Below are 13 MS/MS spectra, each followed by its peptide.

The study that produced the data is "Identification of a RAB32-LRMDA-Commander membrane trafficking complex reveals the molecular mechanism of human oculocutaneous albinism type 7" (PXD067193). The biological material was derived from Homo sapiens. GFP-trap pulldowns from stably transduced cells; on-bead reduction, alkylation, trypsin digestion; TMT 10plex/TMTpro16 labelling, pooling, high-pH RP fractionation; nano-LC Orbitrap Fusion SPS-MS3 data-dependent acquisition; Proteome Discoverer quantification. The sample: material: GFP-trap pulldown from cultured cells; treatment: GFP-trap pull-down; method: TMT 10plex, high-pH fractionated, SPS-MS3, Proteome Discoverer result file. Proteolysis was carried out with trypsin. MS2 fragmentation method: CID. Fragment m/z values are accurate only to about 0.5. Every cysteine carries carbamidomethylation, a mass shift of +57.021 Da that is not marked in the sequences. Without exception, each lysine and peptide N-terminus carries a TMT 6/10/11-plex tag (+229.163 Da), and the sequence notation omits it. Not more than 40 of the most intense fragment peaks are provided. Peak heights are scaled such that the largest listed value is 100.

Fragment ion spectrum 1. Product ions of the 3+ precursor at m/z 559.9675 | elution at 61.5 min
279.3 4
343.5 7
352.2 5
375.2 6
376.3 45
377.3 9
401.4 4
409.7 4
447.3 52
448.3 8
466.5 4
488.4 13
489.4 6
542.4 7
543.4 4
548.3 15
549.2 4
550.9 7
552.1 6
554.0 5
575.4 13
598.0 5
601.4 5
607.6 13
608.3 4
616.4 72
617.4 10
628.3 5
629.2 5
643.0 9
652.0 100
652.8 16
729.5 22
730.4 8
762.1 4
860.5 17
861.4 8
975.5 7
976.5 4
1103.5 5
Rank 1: EELQMDQQAK, probability 99%
Explained peaks: 352.2 (y4^2+), 376.3 (y1), 377.3 (y1 13C), 409.7 (y5^2+), 447.3 (y2), 448.3 (y2 13C), 488.4 (b6^2+ or b2), 575.4 (y3), 601.4 (b3), 607.6 (b8-H2O^2+), 616.4 (b8^2+), 643.0 (b9-H2O^2+), 652.0 (b9^2+), 729.5 (b4), 730.4 (b4 13C), 860.5 (b5), 861.4 (b5 13C), 975.5 (b6), 976.5 (b6 13C), 1103.5 (b7)

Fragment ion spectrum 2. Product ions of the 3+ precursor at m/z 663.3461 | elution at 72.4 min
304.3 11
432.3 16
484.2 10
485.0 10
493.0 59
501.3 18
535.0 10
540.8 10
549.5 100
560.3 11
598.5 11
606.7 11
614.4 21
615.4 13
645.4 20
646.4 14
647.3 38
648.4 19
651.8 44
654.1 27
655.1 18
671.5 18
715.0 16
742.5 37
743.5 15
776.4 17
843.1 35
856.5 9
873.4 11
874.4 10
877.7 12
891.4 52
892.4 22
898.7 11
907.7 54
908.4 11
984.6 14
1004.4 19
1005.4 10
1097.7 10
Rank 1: ATVLQNQLDESQQER, probability 99%
Explained peaks: 304.3 (y2), 432.3 (y3), 493.0 (b7^2+), 501.3 (b3), 549.5 (b8^2+), 560.3 (y4), 606.7 (b9^2+), 614.4 (b4), 647.3 (y5), 648.4 (y5 13C), 671.5 (b10^2+), 715.0 (b11^2+), 742.5 (b5), 743.5 (b5 13C), 776.4 (y6), 843.1 (b13^2+), 856.5 (b6), 873.4 (y7-H2O), 891.4 (y7), 892.4 (y7 13C), 898.7 (b14-H2O^2+), 907.7 (b14^2+), 984.6 (b7), 1004.4 (y8), 1005.4 (y8 13C), 1097.7 (b8)

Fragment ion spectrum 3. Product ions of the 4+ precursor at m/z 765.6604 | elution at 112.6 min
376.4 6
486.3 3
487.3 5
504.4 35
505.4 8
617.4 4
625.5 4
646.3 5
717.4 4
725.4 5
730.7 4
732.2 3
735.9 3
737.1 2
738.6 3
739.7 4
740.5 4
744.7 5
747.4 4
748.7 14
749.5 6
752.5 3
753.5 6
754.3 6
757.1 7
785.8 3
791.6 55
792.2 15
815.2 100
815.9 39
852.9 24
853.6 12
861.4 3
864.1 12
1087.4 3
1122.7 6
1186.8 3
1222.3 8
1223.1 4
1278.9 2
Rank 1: QFQADFTSLSDQEPLHVAQALQK, probability 99%
Explained peaks: 376.4 (y1), 486.3 (y2-H2O), 504.4 (y2), 617.4 (y3), 732.2 (y11^2+), 791.6 (a5 or b19^3+), 853.6 (y13^2+), 864.1 (b13^2+), 1087.4 (b17^2+), 1122.7 (b18^2+), 1186.8 (b19^2+), 1222.3 (b20^2+)

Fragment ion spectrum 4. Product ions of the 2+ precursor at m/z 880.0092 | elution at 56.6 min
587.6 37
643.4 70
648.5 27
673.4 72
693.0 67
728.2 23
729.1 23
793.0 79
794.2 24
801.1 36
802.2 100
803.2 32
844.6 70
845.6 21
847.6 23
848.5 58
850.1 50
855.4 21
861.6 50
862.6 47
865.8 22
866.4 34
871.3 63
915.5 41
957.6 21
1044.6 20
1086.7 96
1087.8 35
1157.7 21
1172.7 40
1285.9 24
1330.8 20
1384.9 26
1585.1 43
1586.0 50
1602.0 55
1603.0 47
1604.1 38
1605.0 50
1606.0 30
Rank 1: KQELEAQVAER, probability 99%
Explained peaks: 587.6 (b1), 643.4 (b7^2+), 673.4 (y6), 693.0 (b8^2+), 793.0 (b10^2+), 802.2 (y7), 803.2 (y7 13C), 844.6 (b3), 845.6 (b3 13C), 871.3 (prec-H2O^2+), 915.5 (y8), 957.6 (b4), 1044.6 (y9), 1086.7 (b5), 1087.8 (b5 13C), 1157.7 (b6), 1172.7 (y10), 1285.9 (b7), 1384.9 (b8), 1585.1 (b10), 1586.0 (b10 13C)

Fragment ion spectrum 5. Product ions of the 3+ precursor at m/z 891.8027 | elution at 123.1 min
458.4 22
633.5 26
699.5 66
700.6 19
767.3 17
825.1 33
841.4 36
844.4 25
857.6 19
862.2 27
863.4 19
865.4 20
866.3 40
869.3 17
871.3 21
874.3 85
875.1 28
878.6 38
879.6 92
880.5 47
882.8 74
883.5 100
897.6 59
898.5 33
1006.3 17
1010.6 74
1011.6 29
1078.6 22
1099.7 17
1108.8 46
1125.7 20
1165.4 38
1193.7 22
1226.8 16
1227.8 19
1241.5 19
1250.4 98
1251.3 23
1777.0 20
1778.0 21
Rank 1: AGLDLPTIDTGYDSQPQDVLGIR, probability 90%
Explained peaks: 458.4 (y4), 633.5 (b11-H2O^2+), 699.5 (b5), 700.6 (b5 13C), 825.1 (b14^2+), 897.6 (y8 or b7), 1010.6 (b8), 1011.6 (b8 13C), 1099.7 (b19-H2O^2+), 1108.8 (b19^2+), 1125.7 (b9), 1165.4 (b20^2+), 1193.7 (b21^2+), 1226.8 (b10), 1227.8 (y11), 1250.4 (b22^2+), 1777.0 (y16 or b15)

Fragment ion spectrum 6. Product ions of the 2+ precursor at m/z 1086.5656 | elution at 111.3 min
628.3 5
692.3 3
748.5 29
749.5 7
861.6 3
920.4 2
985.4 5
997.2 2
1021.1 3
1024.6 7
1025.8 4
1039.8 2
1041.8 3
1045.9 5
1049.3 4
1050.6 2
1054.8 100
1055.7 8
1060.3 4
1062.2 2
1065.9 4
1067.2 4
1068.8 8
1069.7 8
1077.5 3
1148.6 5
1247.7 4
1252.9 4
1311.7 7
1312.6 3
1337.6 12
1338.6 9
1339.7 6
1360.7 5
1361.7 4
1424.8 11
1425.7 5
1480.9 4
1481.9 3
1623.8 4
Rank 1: M(+15.99)AEDEVEVYIPQFK, probability 90%
Explained peaks: 692.3 (b4), 748.5 (y4), 749.5 (y4 13C), 861.6 (y5), 920.4 (b6), 1024.6 (y6), 1025.8 (y6 13C), 1148.6 (b8), 1252.9 (y8), 1311.7 (b9), 1312.6 (b9 13C), 1424.8 (b10), 1425.7 (b10 13C), 1480.9 (y10), 1481.9 (y10 13C)

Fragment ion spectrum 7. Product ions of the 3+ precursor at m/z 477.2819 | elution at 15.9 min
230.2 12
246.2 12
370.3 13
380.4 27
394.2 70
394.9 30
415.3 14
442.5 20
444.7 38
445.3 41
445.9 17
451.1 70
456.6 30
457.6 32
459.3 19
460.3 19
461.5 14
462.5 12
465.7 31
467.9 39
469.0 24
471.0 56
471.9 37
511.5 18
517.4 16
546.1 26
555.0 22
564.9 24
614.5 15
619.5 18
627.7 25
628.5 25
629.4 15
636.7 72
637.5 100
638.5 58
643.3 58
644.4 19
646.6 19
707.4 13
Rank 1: KAEPHSFR, probability 95%
Explained peaks: 394.2 (b3^2+), 511.5 (b5^2+), 546.1 (y4 or b6-H2O^2+), 555.0 (b6^2+), 619.5 (b7-H2O^2+), 628.5 (b7^2+), 643.3 (y5), 644.4 (y5 13C)

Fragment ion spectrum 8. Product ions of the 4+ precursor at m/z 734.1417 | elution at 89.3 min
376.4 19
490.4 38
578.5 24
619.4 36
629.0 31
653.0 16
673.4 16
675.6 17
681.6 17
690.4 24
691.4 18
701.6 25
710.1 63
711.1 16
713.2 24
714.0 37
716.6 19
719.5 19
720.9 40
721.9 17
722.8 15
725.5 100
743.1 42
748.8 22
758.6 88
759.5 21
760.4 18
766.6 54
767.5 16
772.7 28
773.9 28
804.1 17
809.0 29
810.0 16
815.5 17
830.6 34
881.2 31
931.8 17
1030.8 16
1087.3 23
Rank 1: EAPATQASSTTQLTDTQVLAAENK, probability 90%
Explained peaks: 376.4 (y1), 490.4 (y2), 619.4 (y3), 673.4 (y4-NH3), 690.4 (y4), 710.1 (y11^2+), 758.6 (b13^2+), 766.6 (y12^2+), 809.0 (b14^2+), 830.6 (y13^2+), 881.2 (y14^2+), 931.8 (y15^2+), 1030.8 (b18^2+), 1087.3 (b19^2+)

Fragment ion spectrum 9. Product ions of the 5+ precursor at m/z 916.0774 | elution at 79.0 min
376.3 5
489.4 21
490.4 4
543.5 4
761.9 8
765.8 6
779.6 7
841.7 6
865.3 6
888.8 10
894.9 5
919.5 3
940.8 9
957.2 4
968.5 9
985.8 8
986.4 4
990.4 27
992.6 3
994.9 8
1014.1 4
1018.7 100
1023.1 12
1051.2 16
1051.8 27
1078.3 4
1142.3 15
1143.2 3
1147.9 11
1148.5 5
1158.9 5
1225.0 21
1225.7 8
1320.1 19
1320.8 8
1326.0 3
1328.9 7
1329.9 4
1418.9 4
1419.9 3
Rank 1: GSSPQNTTTPKPSVEGQQPAAAAACEPVDHAQSESILK, probability 90%
Explained peaks: 376.3 (y1), 489.4 (y2), 490.4 (y2 13C), 779.6 (b11^2+), 841.7 (y13^2+), 957.2 (y15^2+), 985.8 (b15^2+), 992.6 (y16^2+), 1014.1 (b16^2+), 1078.3 (b17^2+), 1142.3 (b18^2+), 1147.9 (y20^2+), 1158.9 (y29^3+), 1225.0 (b32^3+)

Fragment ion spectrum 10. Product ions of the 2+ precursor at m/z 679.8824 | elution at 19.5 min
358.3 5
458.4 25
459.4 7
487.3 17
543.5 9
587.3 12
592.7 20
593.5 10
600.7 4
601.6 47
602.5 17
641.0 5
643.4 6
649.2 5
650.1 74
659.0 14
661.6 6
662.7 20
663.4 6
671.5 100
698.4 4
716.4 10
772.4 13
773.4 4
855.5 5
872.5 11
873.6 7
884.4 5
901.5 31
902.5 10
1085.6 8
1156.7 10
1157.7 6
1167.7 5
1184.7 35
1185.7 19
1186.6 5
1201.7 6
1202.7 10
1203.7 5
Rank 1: QEREEALVR, probability 99%
Explained peaks: 358.3 (b1), 458.4 (y4), 487.3 (b2), 543.5 (b7^2+), 587.3 (y5), 643.4 (b3), 698.4 (y6-H2O), 716.4 (y6), 772.4 (b4), 773.4 (b4 13C), 855.5 (y7-NH3), 872.5 (y7), 884.4 (b5-NH3), 901.5 (b5), 902.5 (b5 13C), 1085.6 (b7), 1156.7 (a8), 1167.7 (b8-NH3), 1184.7 (b8), 1185.7 (b8 13C)

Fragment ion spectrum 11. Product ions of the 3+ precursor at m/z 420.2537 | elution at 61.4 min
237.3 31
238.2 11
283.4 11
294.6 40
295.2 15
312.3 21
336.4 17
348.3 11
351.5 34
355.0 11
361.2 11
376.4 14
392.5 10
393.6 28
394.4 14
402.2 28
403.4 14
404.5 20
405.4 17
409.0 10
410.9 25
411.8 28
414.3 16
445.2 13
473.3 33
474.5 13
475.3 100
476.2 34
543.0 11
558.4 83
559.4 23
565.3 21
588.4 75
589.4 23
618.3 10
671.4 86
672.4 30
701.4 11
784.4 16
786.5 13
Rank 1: GASLLLYHR, probability 85%
Explained peaks: 294.6 (y4^2+), 312.3 (y2), 336.4 (b5^2+), 351.5 (y5^2+), 475.3 (y3), 476.2 (y3 13C), 543.0 (b8^2+), 558.4 (b4), 559.4 (b4 13C), 588.4 (y4), 589.4 (y4 13C), 671.4 (b5), 672.4 (b5 13C), 701.4 (y5)

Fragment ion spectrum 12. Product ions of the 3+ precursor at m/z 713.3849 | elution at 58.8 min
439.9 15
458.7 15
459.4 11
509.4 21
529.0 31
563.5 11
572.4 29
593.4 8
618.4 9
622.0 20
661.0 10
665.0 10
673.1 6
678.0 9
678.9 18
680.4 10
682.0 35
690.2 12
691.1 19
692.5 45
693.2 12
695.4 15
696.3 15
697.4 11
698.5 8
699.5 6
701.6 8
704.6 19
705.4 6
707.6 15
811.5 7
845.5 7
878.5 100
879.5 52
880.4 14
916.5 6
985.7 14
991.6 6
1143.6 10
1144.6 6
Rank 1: TDTAVQATGSVPSTPIAHR, probability 90%
Explained peaks: 439.9 (y8^2+), 509.4 (b8^2+), 529.0 (b9-H2O^2+), 572.4 (b10-H2O^2+), 593.4 (y5), 618.4 (b4), 622.0 (b11-H2O^2+), 707.6 (prec-H2O^3+), 845.5 (b6), 878.5 (y8), 879.5 (y8 13C), 916.5 (b7), 1143.6 (b10-H2O)

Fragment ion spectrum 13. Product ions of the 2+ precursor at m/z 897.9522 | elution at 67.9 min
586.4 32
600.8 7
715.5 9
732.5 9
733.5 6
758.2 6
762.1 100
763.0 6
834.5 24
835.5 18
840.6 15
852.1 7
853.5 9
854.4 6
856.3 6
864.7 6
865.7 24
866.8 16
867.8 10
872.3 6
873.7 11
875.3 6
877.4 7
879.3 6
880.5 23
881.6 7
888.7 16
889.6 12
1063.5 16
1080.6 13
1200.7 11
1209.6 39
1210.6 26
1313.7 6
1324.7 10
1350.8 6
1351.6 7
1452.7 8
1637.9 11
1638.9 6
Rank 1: LQDEANYHLYGSR, probability 99%
Explained peaks: 586.4 (b3), 600.8 (b8^2+), 715.5 (b4), 732.5 (y6), 877.4 (y7-H2O), 1063.5 (b7 or y9-NH3), 1080.6 (y9), 1200.7 (b8), 1209.6 (y10), 1210.6 (y10 13C), 1313.7 (b9), 1324.7 (y11), 1452.7 (y12)